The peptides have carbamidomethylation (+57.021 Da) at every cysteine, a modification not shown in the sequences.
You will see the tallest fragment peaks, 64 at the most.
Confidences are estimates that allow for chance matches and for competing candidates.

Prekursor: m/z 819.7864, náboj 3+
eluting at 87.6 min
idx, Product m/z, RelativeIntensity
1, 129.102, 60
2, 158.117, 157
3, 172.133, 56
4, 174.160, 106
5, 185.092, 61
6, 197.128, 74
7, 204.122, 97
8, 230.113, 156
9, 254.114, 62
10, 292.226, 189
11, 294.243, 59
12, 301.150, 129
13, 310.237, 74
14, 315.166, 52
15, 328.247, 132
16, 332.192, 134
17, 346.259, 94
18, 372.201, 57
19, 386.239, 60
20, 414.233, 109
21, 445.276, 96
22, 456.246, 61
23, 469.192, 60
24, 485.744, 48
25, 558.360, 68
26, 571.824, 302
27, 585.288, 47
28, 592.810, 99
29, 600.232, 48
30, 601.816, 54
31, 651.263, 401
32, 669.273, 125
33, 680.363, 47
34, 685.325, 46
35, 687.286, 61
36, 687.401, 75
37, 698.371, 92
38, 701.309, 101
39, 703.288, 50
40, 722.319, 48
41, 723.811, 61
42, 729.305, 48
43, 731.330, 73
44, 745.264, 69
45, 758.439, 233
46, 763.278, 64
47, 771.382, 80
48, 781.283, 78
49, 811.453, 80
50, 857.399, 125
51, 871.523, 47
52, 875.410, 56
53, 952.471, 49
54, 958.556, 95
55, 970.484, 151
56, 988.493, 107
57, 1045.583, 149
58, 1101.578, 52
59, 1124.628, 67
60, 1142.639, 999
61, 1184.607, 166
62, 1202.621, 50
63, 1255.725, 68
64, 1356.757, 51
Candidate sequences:
1. TGAAIDTGTSLITLPSSLAEIINAK | 99%
Calculated mass: 2456.3374 Da | Mass error: -0.0 ppm | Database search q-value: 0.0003 | From protein: Vacuolar aspartic protease (APR1, P10977) | Position in protein: 302-326 | Observed mass: 2456.337 Da | Order not fixed by the main ion series: T1-A3, D6-S10, N23-K25
Annotated peaks: 129.102 y1-H2O; 185.092 internal PS; 230.113 b3; 301.150 b4; 315.166 y3-NH3; 332.192 y3; 386.239 a5; 414.233 b5; 445.276 y4; 456.246 internal PSSLA; 558.360 y5; 571.824 y11 2+; 585.288 internal PSSLAE; 687.401 y6; 758.439 y7; 857.399 b10-H2O; 871.523 y8; 875.410 b10; 958.556 y9; 970.484 b11-H2O; 988.493 b11; 1045.583 y10; 1101.578 b12; 1124.628 y11-H2O; 1142.639 y11; 1184.607 b13-H2O; 1202.621 b13; 1255.725 y12

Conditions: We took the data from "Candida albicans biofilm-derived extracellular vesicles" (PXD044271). The sample was obtained from Candida albicans. Biofilm EVs (20 µg protein) lysed in SDS with sonication, TCA precipitated, SP3 bead cleanup, DTT/IAA, Trypsin/Lys-C digestion; nanoLC (PepMap C18) coupled to Q Exactive, data-dependent MS/MS, Mascot search against Swiss-Prot Fungi. Sample conditions: strain: SC5314; material: biofilm-derived extracellular vesicles; medium: RPMI 1640 with HEPES; time: 48 h biofilm growth. Digestion: trypsin. What were the spectra measured on? Q Exactive HF.